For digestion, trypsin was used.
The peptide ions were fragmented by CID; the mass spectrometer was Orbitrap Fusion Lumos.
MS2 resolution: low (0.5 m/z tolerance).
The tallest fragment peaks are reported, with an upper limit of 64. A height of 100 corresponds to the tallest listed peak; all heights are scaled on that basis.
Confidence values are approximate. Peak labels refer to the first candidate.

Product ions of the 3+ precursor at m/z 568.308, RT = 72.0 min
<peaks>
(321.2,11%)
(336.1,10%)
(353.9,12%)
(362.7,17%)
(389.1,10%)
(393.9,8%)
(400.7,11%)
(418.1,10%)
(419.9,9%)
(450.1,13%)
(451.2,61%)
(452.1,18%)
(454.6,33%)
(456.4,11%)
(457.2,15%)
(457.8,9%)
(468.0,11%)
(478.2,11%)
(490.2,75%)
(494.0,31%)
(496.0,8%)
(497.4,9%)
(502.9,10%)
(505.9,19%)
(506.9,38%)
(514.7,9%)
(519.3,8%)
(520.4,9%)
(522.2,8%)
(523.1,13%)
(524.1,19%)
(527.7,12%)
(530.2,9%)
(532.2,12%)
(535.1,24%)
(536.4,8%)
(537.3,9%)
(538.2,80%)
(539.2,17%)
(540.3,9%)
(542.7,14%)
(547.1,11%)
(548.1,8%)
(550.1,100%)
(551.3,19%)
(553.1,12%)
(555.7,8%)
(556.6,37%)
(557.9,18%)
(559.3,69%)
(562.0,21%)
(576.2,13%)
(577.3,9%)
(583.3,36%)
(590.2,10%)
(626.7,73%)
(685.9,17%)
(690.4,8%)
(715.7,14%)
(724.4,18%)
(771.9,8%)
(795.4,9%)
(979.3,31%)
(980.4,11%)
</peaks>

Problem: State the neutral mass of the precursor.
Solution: Mass (neutral) 1701.902 Da, computed as (m/z − 1.00728) × 3.

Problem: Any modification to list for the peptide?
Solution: Affirmative: a TMTpro tag on the N-terminus and a TMTpro tag on K9.

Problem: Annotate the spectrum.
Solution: y1 +K(+304.21) (451.2); y2 +S (538.2); y3 +W (724.4); y4 +A (795.4); b2 +(+304.21)-ET (535.1); b5++ +QNM (454.6); b6 +A (979.3); b6++ (490.2); b7++ +W (583.3); b8++ +S (626.7); b4++ or y4-H2O++ (389.1); y1 isotope (452.1); y2 isotope (539.2); b6 isotope (980.4)

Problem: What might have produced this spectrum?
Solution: (+304.21)-ETQNMAWSK(+304.21)
Confidence in the match: very high

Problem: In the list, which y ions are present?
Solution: y1, y2, y3 and y4.

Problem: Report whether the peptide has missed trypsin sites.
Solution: Missed sites: 0.